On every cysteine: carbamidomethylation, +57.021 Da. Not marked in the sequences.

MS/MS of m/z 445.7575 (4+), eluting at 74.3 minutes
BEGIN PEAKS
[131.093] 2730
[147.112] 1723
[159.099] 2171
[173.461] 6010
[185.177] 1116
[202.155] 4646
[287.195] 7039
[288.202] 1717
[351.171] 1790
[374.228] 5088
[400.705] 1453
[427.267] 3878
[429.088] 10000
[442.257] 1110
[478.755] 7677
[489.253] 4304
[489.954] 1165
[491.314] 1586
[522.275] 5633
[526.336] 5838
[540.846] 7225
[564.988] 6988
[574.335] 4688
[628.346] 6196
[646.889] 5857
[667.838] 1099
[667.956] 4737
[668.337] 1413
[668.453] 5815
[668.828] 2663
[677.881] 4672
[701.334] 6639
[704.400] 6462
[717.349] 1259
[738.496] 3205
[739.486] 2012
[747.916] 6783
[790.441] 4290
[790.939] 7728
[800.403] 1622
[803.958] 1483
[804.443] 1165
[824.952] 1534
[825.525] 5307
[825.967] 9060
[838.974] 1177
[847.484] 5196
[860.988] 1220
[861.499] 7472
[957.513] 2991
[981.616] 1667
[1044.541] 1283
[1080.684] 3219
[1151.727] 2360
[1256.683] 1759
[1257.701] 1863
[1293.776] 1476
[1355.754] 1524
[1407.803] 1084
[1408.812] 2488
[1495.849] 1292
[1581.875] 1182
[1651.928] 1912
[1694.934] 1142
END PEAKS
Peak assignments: 825.967 -> c(15)²⁺, 790.939 -> z(14)²⁺ iso1, 478.755 -> z(8)²⁺, 540.846 -> c(10)²⁺, 287.195 -> z(2), 564.988 -> z(15)³⁺, 747.916 -> c(14)²⁺, 701.334 -> z(6), 704.400 -> c(13)²⁺, 628.346 -> z(11)²⁺, 646.889 -> c(12)²⁺, 526.336 -> c(5), 522.275 -> z(9)²⁺, 825.525 -> c(8), 374.228 -> z(3), 677.881 -> z(12)²⁺, 202.155 -> c(2), 489.253 -> z(4), 790.441 -> z(14)²⁺, 427.267 -> c(4), 1080.684 -> c(10), 738.496 -> c(7), 957.513 -> z(8)+H, 131.093 -> z(1), 351.171 -> z(6)²⁺, 147.112 -> y(1), 288.202 -> z(2)+H, 981.616 -> c(9), 800.403 -> z(7), 491.314 -> c(9)²⁺, 400.705 -> z(7)²⁺, 1044.541 -> z(9)+H, 717.349 -> y(6), 1407.803 -> c(13)
Suggested sequence: ALQPVLVSRVDPDSRK - very strong, 99%
Modifications: none
Molecular formula: C77H134N24O24
Precursor error: +0.3 ppm
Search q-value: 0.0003
From protein: Lysophosphatidylcholine acyltransferase 2 (Lpcat2, Q8BYI6)
Species: Mus musculus
Observed mass: 1779.001 Da
Residues whose order the peaks leave open: Q3-P4, L6-V7, D11-P12

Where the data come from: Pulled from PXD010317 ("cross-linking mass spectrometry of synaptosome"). This one is from Mus musculus. Recorded for this sample: run type: fraction series; strain: C57BL/6; material: hippocampus; extract: synaptosome fraction; treatment: DSSO cross-linking; fraction: SCX fraction 17. enzyme=trypsin. The instrument in this experiment was LTQ Orbitrap Elite; ions were fragmented by ETD.